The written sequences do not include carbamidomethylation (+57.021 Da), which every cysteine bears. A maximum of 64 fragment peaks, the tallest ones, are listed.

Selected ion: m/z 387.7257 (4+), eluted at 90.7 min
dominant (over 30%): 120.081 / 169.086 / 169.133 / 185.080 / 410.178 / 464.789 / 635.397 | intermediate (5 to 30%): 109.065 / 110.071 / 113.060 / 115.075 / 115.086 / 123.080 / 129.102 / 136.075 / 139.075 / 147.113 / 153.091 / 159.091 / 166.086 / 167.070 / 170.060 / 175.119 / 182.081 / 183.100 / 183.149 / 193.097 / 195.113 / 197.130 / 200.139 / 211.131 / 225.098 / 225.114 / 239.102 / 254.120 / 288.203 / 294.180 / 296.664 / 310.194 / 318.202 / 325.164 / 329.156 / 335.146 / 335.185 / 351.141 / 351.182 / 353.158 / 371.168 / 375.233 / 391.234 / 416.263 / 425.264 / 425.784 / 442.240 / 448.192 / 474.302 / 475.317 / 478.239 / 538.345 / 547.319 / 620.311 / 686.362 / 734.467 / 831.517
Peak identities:
- 175.12: y1
- 288.20: y2
- 425.26: y3
- 538.35: y4
- 635.40: y5
- 318.20: y5++
- 734.47: y6
- 831.52: y7
- 416.26: y7++
- 464.79: y8++
- 310.19: y8+++
- 225.10: b2
- 353.16: b3
- 410.18: b4
- 254.12: b5++
- 620.31: b6
- 335.15: b3-H2O
- 325.16: a3
- 294.18: int(PPV)
- 391.23: int(PPVP)
- 110.07: Imm-H
Putative IDs:
#1 SHQGPLPPVPLHLR [almost certain, 99%]
PTMs: none
Precursor mass error: +0.3 ppm
Bonds covered: 12 of 13
Stretches of unproven order: S1-H2

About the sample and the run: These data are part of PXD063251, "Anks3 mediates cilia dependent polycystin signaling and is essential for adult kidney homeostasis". Sample: Mus musculus. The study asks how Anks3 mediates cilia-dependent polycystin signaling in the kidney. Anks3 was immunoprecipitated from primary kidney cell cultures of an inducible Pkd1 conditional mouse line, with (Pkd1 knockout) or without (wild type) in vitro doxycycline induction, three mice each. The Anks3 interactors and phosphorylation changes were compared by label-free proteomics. Conditions of this sample: strain: Pkd1 flox/flox; Pax8rtTA; TetOCre; material: primary kidney cell culture; extract: anti-Anks3 immunoprecipitate, 75 kDa gel band. Peptides were produced with trypsin as the protease. Measured on Q Exactive Plus.